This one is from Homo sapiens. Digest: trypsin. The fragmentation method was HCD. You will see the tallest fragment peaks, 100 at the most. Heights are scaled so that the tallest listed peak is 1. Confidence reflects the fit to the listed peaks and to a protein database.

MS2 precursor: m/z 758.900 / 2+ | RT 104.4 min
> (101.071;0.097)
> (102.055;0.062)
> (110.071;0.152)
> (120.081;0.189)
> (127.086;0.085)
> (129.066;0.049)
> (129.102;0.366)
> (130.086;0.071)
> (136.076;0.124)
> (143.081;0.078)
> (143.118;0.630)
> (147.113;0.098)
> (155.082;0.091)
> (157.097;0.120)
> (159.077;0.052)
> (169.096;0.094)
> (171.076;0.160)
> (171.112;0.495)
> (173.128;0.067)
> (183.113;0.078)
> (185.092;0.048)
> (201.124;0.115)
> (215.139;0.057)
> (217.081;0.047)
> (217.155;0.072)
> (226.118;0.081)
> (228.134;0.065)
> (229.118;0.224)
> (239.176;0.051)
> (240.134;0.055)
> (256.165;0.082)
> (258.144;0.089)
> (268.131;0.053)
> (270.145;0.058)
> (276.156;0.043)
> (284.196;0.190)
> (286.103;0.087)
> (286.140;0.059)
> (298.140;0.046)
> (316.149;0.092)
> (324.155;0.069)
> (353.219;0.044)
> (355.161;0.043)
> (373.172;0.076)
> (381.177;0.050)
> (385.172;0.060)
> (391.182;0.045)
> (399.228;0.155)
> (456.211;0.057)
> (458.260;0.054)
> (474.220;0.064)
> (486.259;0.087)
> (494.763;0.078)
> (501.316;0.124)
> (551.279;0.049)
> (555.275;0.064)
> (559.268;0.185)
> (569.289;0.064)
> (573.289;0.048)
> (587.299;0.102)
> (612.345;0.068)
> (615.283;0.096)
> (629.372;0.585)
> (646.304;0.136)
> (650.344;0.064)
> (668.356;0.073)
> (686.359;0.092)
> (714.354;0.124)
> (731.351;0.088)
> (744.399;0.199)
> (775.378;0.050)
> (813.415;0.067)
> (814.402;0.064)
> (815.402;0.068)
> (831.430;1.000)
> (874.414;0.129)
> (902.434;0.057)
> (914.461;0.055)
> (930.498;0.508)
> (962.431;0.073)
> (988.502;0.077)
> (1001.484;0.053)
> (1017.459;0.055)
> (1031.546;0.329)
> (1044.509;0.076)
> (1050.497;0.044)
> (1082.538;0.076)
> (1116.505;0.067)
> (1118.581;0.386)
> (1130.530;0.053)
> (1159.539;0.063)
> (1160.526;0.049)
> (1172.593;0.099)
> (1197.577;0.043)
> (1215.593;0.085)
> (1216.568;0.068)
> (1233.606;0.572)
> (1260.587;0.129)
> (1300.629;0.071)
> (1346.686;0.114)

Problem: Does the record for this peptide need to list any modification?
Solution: None.

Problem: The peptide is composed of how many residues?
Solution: 14 residues.

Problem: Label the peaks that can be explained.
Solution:
* 217.155 = y2
* 501.316 = y4
* 629.372 = y5
* 744.399 = y6
* 831.430 = y7
* 930.498 = y8
* 1031.546 = y9
* 1118.581 = y10
* 1233.606 = y11
* 1346.686 = y12
* 171.112 = b2
* 284.196 = b3
* 399.228 = b4
* 486.259 = b5
* 587.299 = b6
* 1172.593 = b11
* 612.345 = y5-NH3
* 813.415 = y7-H2O
* 814.402 = y7-NH3
* 551.279 = y10-NH3^2
* 1215.593 = y11-H2O
* 1216.568 = y11-NH3
* 569.289 = b6-H2O
* 668.356 = b7-H2O
* 143.118 = a2
* 458.260 = a5
* 173.128 = int(TV-CO)
* 183.113 = int(TV-H2O)
* 201.124 = int(TV)
* 228.134 = int(QV)
* 229.118 = int(ID)
* 298.140 = int(IDS-H2O)
* 316.149 = int(IDS)
* 101.071 = imm Q

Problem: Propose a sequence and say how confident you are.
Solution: GIIDSTVSDQRQVV (99%)